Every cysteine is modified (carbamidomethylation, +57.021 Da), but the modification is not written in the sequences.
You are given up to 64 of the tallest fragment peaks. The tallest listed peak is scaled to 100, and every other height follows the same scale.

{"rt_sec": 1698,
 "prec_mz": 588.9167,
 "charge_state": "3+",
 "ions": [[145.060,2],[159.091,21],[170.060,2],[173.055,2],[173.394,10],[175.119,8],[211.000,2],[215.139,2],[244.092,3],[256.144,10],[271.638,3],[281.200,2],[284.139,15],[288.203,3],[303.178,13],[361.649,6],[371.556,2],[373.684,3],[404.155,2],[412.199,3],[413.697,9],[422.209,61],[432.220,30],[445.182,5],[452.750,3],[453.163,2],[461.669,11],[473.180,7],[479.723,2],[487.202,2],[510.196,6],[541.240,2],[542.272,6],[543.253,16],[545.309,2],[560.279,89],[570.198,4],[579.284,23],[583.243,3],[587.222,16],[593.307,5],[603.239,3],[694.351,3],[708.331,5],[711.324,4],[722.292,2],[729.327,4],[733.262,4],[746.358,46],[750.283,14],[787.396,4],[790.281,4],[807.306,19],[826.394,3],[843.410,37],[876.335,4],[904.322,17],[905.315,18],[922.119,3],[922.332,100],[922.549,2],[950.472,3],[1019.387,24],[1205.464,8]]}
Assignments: 175.119: y1 | 303.178: y2 | 432.220: y3 | 560.279: y4 | 746.358: y5 | 373.684: y5²⁺ | 843.410: y6 | 422.209: y6²⁺ | 479.723: y7²⁺ | 173.055: b2 | 473.180: b4 | 587.222: b5 | 750.283: b6 | 807.306: b7 | 404.155: b7²⁺ | 922.332: b8 | 461.669: b8²⁺ | 1019.387: b9 | 510.196: b9²⁺ | 1205.464: b10 | 603.239: b10²⁺ | 542.272: y4-H2O | 543.253: y4-NH3 | 271.638: y4-H2O²⁺ | 729.327: y5-NH3 | 413.697: y6-NH3²⁺ | 570.198: b5-NH3 | 733.262: b6-NH3 | 790.281: b7-NH3 | 904.322: b8-H2O | 145.060: a2 | 445.182: a4 | 722.292: a6 | 583.243: parent-NH3³⁺ | 256.144: int PW-CO | 284.139: int PW | 412.199: int PWQ | 541.240: int PWQE | 159.091: imm(W)
Possible identities:
1. N[Deamidated]GYHNYGDPWQEQR (confidence 98%)
Monoisotopic mass: 1763.7288 Da | Precursor mass error: -0.3 ppm | Matched intensity: 85% | Protein's organism: Ferrimicrobium acidiphilum

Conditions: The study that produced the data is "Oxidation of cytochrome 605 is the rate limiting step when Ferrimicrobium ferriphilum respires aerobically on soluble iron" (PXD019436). This one is from Ferrimicrobium acidiphilum DSM 19497. Protease: trypsin. Peptides were fragmented with HCD and the spectra were recorded on Orbitrap Fusion.